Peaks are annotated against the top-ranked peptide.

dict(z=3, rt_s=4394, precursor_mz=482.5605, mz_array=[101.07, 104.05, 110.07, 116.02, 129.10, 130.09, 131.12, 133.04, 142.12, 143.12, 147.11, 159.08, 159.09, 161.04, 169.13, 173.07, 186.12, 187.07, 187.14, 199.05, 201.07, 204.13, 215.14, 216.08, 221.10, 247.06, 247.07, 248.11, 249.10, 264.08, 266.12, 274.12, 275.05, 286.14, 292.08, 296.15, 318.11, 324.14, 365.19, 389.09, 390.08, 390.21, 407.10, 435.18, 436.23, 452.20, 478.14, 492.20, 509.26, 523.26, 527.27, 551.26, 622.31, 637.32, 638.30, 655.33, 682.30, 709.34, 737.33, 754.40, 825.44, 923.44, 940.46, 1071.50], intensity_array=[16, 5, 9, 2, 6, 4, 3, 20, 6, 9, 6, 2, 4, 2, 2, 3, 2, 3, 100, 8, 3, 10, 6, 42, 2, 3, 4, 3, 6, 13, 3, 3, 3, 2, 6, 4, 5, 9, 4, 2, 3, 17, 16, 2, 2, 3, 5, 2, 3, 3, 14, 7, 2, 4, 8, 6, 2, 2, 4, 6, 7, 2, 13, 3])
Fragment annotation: {"147.11": "y1 +K", "204.13": "y2 +G", "390.21": "y3 +W", "527.27": "y4 +H", "655.33": "y5 +Q", "754.40": "y6 +V", "825.44": "y7 +A", "940.46": "y8 +D", "1071.50": "y9 +M", "215.14": "b2 +TL", "129.10": "y1-H2O", "130.09": "y1-NH3", "186.12": "y2-H2O", "509.26": "y4-H2O", "638.30": "y5-NH3", "923.44": "y8-NH3", "187.14": "a2", "159.08": "int(DA-CO)", "187.07": "int(DA)", "247.07": "int(MD)", "264.08": "int(C[+57.0215]M-CO)", "266.12": "int(QH)", "274.12": "int(LC[+57.0215])", "286.14": "int(DAV)", "292.08": "int(C[+57.0215]M)", "296.15": "int(HW-CO)", "318.11": "int(MDA)", "324.14": "int(HW)", "365.19": "int(VQH)", "407.10": "int(C[+57.0215]MD)", "436.23": "int(AVQH)", "452.20": "int(QHW)", "478.14": "int(C[+57.0215]MDA)", "101.07": "imm(Q)", "104.05": "imm(M)", "110.07": "imm(H)", "133.04": "imm(C(cam))", "159.09": "imm(W)"}
Ranking:
  TLC[+57.0215]MDAVQHWGK: 0.99
Bonds covered: 10 of 11
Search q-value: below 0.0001
From protein: Sucrase-isomaltase, intestinal (Mgam, A0A571BF69)
Taxon: Mus musculus

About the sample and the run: The sample was obtained from Mus musculus. Sample conditions: fraction: SAX fraction pH 11. Enzyme: trypsin. How were the ions fragmented? By HCD.